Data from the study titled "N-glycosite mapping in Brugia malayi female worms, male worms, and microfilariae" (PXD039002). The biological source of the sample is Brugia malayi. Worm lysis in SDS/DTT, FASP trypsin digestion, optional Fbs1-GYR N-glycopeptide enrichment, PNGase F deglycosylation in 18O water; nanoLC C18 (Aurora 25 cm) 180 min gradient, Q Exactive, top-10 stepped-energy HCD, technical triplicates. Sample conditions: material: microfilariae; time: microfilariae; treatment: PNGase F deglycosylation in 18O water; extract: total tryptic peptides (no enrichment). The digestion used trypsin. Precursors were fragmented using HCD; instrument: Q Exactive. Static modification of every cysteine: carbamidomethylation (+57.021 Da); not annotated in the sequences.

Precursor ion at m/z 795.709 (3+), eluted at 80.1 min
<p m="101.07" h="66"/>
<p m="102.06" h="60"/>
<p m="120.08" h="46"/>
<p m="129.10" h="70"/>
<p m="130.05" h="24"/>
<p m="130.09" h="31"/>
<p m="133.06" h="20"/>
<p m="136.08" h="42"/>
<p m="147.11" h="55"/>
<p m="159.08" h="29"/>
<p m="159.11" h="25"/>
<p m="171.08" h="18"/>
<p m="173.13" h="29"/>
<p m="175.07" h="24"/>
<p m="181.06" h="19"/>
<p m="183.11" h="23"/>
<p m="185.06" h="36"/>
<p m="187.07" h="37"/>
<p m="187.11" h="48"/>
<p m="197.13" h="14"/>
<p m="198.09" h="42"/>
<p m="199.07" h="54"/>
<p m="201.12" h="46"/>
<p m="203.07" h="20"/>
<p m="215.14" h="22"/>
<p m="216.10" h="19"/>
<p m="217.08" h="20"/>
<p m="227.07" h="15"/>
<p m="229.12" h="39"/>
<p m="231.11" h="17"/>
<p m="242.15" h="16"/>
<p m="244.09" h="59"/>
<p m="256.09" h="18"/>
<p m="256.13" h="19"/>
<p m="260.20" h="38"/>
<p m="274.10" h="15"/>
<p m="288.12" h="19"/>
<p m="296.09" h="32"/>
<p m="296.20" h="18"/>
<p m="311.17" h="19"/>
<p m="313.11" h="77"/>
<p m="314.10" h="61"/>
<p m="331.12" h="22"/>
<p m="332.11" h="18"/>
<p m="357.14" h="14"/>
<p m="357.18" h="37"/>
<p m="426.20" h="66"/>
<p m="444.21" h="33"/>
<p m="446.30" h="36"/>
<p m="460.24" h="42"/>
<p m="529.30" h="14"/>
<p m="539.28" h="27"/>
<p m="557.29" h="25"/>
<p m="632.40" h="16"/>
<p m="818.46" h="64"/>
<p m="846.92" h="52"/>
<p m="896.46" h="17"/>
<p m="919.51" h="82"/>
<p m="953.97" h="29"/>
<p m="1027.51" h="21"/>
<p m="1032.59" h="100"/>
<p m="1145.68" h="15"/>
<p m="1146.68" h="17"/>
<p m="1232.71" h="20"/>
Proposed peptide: DSEFDVGEIQAAGDYSIKPSEK (prob. 90%)
Bond coverage: 7 of 21; Precursor neutral mass: 2384.105 Da
Fragment annotation:
<p m="101.07" h="66"/> "Imm-Q"
<p m="102.06" h="60"/> "Imm-E"
<p m="120.08" h="46"/> "Imm-F"
<p m="129.10" h="70"/> "y(1)-H2O"
<p m="130.05" h="24"/> "none"
<p m="130.09" h="31"/> "y(1)-NH3"
<p m="133.06" h="20"/> "none"
<p m="136.08" h="42"/> "Imm-Y"
<p m="147.11" h="55"/> "y(1)"
<p m="159.08" h="29"/> "none"
<p m="159.11" h="25"/> "none"
<p m="171.08" h="18"/> "none"
<p m="173.13" h="29"/> "none"
<p m="175.07" h="24"/> "a(2)"
<p m="181.06" h="19"/> "none"
<p m="183.11" h="23"/> "none"
<p m="185.06" h="36"/> "b(2)-H2O"
<p m="187.07" h="37"/> "none"
<p m="187.11" h="48"/> "none"
<p m="197.13" h="14"/> "none"
<p m="198.09" h="42"/> "none"
<p m="199.07" h="54"/> "none"
<p m="201.12" h="46"/> "none"
<p m="203.07" h="20"/> "b(2)"
<p m="215.14" h="22"/> "none"
<p m="216.10" h="19"/> "none"
<p m="217.08" h="20"/> "none"
<p m="227.07" h="15"/> "none"
<p m="229.12" h="39"/> "none"
<p m="231.11" h="17"/> "none"
<p m="242.15" h="16"/> "none"
<p m="244.09" h="59"/> "internal AGD"
<p m="256.09" h="18"/> "none"
<p m="256.13" h="19"/> "none"
<p m="260.20" h="38"/> "none"
<p m="274.10" h="15"/> "none"
<p m="288.12" h="19"/> "none"
<p m="296.09" h="32"/> "none"
<p m="296.20" h="18"/> "none"
<p m="311.17" h="19"/> "none"
<p m="313.11" h="77"/> "none"
<p m="314.10" h="61"/> "b(3)-H2O"
<p m="331.12" h="22"/> "none"
<p m="332.11" h="18"/> "b(3)"
<p m="357.14" h="14"/> "none"
<p m="357.18" h="37"/> "none"
<p m="426.20" h="66"/> "none"
<p m="444.21" h="33"/> "none"
<p m="446.30" h="36"/> "none"
<p m="460.24" h="42"/> "y(4)"
<p m="529.30" h="14"/> "none"
<p m="539.28" h="27"/> "none"
<p m="557.29" h="25"/> "none"
<p m="632.40" h="16"/> "none"
<p m="818.46" h="64"/> "none"
<p m="846.92" h="52"/> "y(16)(2+)"
<p m="896.46" h="17"/> "y(17)(2+)"
<p m="919.51" h="82"/> "none"
<p m="953.97" h="29"/> "y(18)(2+)"
<p m="1027.51" h="21"/> "y(19)(2+)"
<p m="1032.59" h="100"/> "none"
<p m="1145.68" h="15"/> "none"
<p m="1146.68" h="17"/> "none"
<p m="1232.71" h="20"/> "none"
Likely also present: IDQSILTGESVSVIK, charge 2, m/z 794.94; its peaks: b(2) 229.12, y(2) 260.20, b(3) 357.18, b(4) 444.21, y(4) 446.30, b(5) 557.29, y(6) 632.40, y(8) 818.46, y(9) 919.51, y(10) 1032.59, y(11) 1145.68, y(12) 1232.71